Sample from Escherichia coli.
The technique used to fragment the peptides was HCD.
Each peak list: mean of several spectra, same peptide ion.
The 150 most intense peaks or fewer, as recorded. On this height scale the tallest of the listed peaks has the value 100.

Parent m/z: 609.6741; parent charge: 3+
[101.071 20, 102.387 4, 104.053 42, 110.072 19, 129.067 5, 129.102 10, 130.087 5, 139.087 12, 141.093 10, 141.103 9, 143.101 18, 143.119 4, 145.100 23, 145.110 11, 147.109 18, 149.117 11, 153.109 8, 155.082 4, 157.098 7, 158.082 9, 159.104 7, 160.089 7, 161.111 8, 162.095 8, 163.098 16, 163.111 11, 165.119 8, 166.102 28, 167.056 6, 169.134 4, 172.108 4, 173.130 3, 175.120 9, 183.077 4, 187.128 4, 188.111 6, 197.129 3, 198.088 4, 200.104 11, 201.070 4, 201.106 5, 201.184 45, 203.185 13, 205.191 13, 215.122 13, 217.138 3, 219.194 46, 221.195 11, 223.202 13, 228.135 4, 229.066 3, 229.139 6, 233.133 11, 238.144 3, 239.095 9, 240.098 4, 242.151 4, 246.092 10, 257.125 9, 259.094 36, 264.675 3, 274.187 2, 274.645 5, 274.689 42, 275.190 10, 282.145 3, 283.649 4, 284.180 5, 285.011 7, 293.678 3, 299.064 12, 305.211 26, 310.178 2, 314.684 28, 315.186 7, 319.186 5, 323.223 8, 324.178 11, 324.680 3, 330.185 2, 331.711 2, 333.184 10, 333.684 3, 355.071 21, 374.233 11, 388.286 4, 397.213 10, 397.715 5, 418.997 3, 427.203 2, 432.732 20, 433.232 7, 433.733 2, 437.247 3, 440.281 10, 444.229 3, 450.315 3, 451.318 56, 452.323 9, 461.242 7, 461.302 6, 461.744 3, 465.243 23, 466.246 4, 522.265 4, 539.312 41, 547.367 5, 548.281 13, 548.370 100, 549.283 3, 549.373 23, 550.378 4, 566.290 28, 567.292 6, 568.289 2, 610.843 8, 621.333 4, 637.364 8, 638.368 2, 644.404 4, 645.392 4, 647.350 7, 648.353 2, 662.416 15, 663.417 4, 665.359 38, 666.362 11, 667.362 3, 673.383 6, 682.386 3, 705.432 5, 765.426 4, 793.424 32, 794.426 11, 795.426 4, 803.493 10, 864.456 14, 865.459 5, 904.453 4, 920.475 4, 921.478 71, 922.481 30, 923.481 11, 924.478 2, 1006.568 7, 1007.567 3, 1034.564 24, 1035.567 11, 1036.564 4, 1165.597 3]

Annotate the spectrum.
101.071 → Imm-Q
104.053 → Imm-M
242.151 → internal AGL
257.125 → internal QAG
274.689 → y2++
275.190 → y2++ isotope
305.211 → cleaved tag
331.711 → y3++
437.247 → a1+
451.318 → y1+
452.323 → y1+ isotope
465.243 → b1+
466.246 → b1+ isotope
548.281 → b2-H2O+
548.370 → y2+
549.283 → b2-H2O+ isotope
549.373 → y2+ isotope
550.378 → y2+ 2nd isotope
566.290 → b2+
567.292 → b2+ isotope
568.289 → b2+ 2nd isotope
637.364 → a3+
638.368 → a3+ isotope
644.404 → y3-H2O+
645.392 → y3-NH3+
647.350 → b3-H2O+
648.353 → b3-H2O+ isotope
662.416 → y3+
663.417 → y3+ isotope
665.359 → b3+
666.362 → b3+ isotope
667.362 → b3+ 2nd isotope
673.383 → y10-NH3++
765.426 → a4+
793.424 → b4+
794.426 → b4+ isotope
795.426 → b4+ 2nd isotope
864.456 → b5+
865.459 → b5+ isotope
904.453 → b6-NH3+
921.478 → b6+
922.481 → b6+ isotope
923.481 → b6+ 2nd isotope
924.478 → b6+ 3rd isotope
1006.568 → a7+
1007.567 → a7+ isotope
1034.564 → b7+
1035.567 → b7+ isotope
1036.564 → b7+ 2nd isotope
1165.597 → b8+

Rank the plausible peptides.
{"[iTRAQ8plex]-C[Carbamidomethyl]TVQAGLMNPK[iTRAQ8plex]": "99%"}

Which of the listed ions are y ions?
y1, y2 and y3.

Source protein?
RutC family protein YoaB (yoaB, P0AEB7), residues 93 to 103.

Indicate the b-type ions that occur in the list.
b1, b2, b3, b4, b5, b6, b7 and b8.